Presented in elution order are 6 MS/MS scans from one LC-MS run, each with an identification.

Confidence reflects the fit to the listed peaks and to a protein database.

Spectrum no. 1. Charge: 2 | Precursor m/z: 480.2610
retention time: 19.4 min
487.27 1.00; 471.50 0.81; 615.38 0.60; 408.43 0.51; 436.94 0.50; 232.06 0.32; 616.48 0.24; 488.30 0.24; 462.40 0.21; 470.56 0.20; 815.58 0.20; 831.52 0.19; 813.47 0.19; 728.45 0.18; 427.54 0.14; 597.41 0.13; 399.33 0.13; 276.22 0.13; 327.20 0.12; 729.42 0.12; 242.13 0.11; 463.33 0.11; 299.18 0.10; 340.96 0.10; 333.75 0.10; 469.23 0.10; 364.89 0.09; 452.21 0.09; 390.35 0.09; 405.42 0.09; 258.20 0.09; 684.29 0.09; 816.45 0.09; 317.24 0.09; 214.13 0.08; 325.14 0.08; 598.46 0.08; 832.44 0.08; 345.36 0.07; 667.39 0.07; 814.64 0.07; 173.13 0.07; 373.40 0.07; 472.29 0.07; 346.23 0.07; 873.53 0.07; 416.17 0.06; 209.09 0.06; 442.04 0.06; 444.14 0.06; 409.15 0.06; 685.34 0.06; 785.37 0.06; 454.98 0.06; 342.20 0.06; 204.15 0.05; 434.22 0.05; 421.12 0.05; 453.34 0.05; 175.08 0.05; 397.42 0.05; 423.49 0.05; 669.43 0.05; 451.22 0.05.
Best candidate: SGSLKPNEK
Confidence: high
Could also be: none
Precursor error: -1.0 ppm; Bond coverage: 8 of 8; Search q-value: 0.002
Peak identities: {"a3": 204.15, "b3-H2O": 214.13, "b3": 232.06, "y2-H2O": 258.20, "y2": 276.22, "a4": 317.24, "b4-H2O": 327.20, "y6++": 364.89, "y3": 390.35, "y7++": 408.43, "y8++": 436.94, "y4-H2O": 469.23, "precursor-H2O++": 471.50, "y4": 487.27, "y4 isotope": 488.30, "y5-H2O": 597.41, "y5": 615.38, "y5 isotope": 616.48, "b7-NH3": 667.39, "b7": 684.29, "y6": 728.45, "b8": 813.47, "b8 isotope": 814.64, "y7": 815.58, "y7 isotope": 816.45}

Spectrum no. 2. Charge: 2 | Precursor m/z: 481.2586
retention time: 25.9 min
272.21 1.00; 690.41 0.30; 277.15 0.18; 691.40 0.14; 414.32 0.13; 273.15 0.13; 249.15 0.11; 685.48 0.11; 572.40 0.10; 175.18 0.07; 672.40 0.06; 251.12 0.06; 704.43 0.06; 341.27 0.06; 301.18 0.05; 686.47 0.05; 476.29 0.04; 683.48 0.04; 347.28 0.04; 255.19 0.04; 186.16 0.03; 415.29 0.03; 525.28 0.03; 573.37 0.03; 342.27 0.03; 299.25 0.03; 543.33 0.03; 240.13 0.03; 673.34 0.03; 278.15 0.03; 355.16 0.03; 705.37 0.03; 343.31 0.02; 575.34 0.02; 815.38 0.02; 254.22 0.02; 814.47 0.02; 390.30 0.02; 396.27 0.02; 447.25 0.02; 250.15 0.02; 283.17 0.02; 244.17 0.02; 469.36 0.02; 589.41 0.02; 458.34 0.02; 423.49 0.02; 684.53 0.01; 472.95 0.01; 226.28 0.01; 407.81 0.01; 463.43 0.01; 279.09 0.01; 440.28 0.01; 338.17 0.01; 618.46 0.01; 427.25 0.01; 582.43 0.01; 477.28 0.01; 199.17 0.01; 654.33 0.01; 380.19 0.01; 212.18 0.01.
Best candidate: FEIGKDPR
Confidence: high
Could also be: none
Precursor error: -0.2 ppm; Bond coverage: 6 of 7; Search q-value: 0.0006
Peak identities: {"y1": 175.18, "a2": 249.15, "y2-H2O": 254.22, "y2-NH3": 255.19, "y2": 272.21, "b2": 277.15, "b3": 390.30, "y5": 572.40, "y5 isotope": 573.37, "b5": 575.34, "b6-H2O": 672.40, "y6": 685.48, "y6 isotope": 686.47, "b6": 690.41, "b6 isotope": 691.40, "y7": 814.47}

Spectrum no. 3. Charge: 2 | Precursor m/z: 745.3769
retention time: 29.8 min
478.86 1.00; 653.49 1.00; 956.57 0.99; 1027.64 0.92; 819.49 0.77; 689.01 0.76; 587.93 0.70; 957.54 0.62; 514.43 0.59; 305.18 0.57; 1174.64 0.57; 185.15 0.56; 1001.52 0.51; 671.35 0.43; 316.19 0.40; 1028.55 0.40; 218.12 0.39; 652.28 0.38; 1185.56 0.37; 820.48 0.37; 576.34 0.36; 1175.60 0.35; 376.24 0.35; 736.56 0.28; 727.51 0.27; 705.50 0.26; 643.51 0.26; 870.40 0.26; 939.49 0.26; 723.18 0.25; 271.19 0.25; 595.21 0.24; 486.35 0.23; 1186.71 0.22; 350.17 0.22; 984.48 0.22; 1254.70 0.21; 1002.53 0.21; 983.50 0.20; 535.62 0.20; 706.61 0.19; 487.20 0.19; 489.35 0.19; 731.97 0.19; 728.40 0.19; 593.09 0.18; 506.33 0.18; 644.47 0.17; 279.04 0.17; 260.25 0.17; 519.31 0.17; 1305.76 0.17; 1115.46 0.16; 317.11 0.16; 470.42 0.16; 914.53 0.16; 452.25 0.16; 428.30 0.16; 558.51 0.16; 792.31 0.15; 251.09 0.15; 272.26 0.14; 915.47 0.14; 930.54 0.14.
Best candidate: LAMFAHNESLASAK
Confidence: high
Could also be: none
Precursor error: -0.2 ppm; Bond coverage: 12 of 13; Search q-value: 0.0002
Peak identities: {"b2": 185.15, "y2": 218.12, "y3": 305.18, "b3": 316.19, "y4": 376.24, "y9++": 478.86, "y5": 489.35, "a5": 506.33, "y10++": 514.43, "y6": 576.34, "y11++": 587.93, "y12++": 653.49, "b6": 671.35, "y13++": 689.01, "y7": 705.50, "precursor-H2O++": 736.56, "y8": 819.49, "y8 isotope": 820.48, "b8": 914.53, "y9-NH3": 939.49, "y9": 956.57, "y9 isotope": 957.54, "b9-H2O": 983.50, "b9-NH3": 984.48, "b9": 1001.52, "b9 isotope": 1002.53, "y10": 1027.64, "y10 isotope": 1028.55, "y11": 1174.64, "y11 isotope": 1175.60, "b11": 1185.56, "b11 isotope": 1186.71, "b12-H2O": 1254.70, "y12": 1305.76}

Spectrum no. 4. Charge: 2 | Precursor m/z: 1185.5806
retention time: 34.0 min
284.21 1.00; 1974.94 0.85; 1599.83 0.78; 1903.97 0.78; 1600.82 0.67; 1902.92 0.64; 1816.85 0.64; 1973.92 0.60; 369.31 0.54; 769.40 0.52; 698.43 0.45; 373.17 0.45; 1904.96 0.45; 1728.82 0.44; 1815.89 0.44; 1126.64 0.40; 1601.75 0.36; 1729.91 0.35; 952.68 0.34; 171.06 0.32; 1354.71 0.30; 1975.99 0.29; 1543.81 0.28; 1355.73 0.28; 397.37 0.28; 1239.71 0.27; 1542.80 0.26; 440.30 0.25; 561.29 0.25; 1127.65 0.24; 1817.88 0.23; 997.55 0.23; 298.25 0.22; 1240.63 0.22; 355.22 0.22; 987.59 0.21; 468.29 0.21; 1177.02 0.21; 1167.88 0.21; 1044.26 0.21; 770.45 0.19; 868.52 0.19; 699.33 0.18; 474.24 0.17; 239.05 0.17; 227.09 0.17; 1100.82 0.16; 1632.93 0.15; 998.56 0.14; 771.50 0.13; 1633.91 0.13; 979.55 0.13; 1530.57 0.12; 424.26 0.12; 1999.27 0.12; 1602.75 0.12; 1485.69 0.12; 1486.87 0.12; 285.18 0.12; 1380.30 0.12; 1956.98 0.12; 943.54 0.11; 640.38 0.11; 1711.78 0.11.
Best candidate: VALIASSEGGMDIEEVAHSTPEK
Confidence: high
Could also be: none
Precursor error: +1.9 ppm; Bond coverage: 19 of 22; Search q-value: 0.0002
Peak identities: {"b2": 171.06, "b3": 284.21, "y3-H2O": 355.22, "a4": 369.31, "y3": 373.17, "b4": 397.37, "a5": 440.30, "b5": 468.29, "y4": 474.24, "y5": 561.29, "y6": 698.43, "y6 isotope": 699.33, "y7": 769.40, "y7 isotope": 770.45, "b8": 771.50, "y8": 868.52, "y9-H2O": 979.55, "y19++": 987.59, "y9": 997.55, "y20++": 1044.26, "y21++": 1100.82, "y10": 1126.64, "y10 isotope": 1127.65, "y11": 1239.71, "y11 isotope": 1240.63, "y12": 1354.71, "y13": 1485.69, "y13 isotope": 1486.87, "y14": 1542.80, "y14 isotope": 1543.81, "y15": 1599.83, "y15 isotope": 1600.82, "y16-NH3": 1711.78, "y16": 1728.82, "y16 isotope": 1729.91, "y17": 1815.89, "y18": 1902.92, "y18 isotope": 1903.97, "y19-NH3": 1956.98, "y19": 1973.92, "y19 isotope": 1974.94}

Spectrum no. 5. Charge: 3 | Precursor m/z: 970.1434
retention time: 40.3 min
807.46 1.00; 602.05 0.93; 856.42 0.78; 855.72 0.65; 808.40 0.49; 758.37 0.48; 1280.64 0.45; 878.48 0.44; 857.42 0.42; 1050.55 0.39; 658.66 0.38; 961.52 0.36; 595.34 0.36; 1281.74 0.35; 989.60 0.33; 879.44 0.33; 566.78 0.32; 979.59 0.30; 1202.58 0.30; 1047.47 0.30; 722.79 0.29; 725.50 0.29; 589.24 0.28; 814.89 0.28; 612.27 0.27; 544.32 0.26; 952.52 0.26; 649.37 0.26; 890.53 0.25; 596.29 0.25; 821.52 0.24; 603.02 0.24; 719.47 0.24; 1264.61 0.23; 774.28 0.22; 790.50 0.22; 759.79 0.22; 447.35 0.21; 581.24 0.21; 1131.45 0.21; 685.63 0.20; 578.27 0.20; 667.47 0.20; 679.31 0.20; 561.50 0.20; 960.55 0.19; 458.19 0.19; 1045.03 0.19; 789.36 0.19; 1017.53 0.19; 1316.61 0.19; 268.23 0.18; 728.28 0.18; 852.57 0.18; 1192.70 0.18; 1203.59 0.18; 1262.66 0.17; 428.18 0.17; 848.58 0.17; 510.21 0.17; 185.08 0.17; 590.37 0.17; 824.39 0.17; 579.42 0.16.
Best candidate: FVTQLENNANAIEALTEATAGATSQESK
Confidence: fairly high
Could also be: none
Precursor error: -0.5 ppm; Bond coverage: 12 of 27; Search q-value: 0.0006
Peak identities: {"b4-H2O": 458.19, "y5": 578.27, "b5": 589.24, "y6": 679.31, "b14++": 758.37, "y8": 807.46, "y8 isotope": 808.40, "b15++": 814.89, "b16-H2O++": 856.42, "y9": 878.48, "y10-H2O": 961.52, "y10": 979.59, "b9": 1017.53, "y11": 1050.55, "b10": 1131.45, "b11": 1202.58, "b11 isotope": 1203.59, "y13-H2O": 1262.66, "b25-H2O++": 1264.61, "y13": 1280.64, "y13 isotope": 1281.74}

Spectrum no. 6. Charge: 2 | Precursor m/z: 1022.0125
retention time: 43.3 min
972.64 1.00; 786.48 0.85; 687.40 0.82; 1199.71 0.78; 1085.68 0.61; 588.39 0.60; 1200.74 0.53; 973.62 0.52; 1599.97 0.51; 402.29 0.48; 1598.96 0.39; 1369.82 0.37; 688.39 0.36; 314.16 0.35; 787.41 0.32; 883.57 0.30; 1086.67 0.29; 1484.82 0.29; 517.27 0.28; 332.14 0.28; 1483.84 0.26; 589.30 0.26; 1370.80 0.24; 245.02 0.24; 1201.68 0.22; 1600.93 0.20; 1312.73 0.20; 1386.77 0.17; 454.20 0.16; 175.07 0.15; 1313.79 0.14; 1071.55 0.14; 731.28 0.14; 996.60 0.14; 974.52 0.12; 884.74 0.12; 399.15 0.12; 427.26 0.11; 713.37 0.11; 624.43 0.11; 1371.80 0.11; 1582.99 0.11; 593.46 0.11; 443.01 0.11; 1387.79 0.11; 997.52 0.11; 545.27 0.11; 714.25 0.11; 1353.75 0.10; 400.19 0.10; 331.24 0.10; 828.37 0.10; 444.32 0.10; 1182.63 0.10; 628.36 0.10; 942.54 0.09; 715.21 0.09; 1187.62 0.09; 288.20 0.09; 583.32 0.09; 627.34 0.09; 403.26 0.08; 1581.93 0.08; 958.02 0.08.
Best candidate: DESIDNGLNLWVVADNIR
Confidence: high
Could also be: none
Precursor error: +1.7 ppm; Bond coverage: 16 of 17; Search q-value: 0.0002
Peak identities: {"y1": 175.07, "b2": 245.02, "y2": 288.20, "b3-H2O": 314.16, "b3": 332.14, "y3": 402.29, "y3 isotope": 403.26, "b4-H2O": 427.26, "y4": 517.27, "y5": 588.39, "y5 isotope": 589.30, "y6": 687.40, "y6 isotope": 688.39, "b7-H2O": 713.37, "b7": 731.28, "y7": 786.48, "y7 isotope": 787.41, "y8": 972.64, "y8 isotope": 973.62, "b10": 1071.55, "y9": 1085.68, "y9 isotope": 1086.67, "y10-NH3": 1182.63, "y10": 1199.71, "y10 isotope": 1200.74, "y11": 1312.73, "y11 isotope": 1313.79, "y12": 1369.82, "y12 isotope": 1370.80, "y13": 1483.84, "y13 isotope": 1484.82, "y14-NH3": 1581.93, "y14": 1598.96}

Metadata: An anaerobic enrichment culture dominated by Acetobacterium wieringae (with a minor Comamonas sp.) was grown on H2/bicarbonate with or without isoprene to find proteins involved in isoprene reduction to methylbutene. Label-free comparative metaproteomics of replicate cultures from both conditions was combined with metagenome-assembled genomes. Sample conditions: organism: enrichment culture (Acetobacterium wieringae and Comamonas sp.); material: cells; medium: H2/bicarbonate minimal medium; treatment: no isoprene; time: 10 days. Protein cleavage by trypsin. The spectra come from Orbitrap Fusion Lumos, and fragmentation was by HCD. Fragment m/z values are accurate only to about 0.5.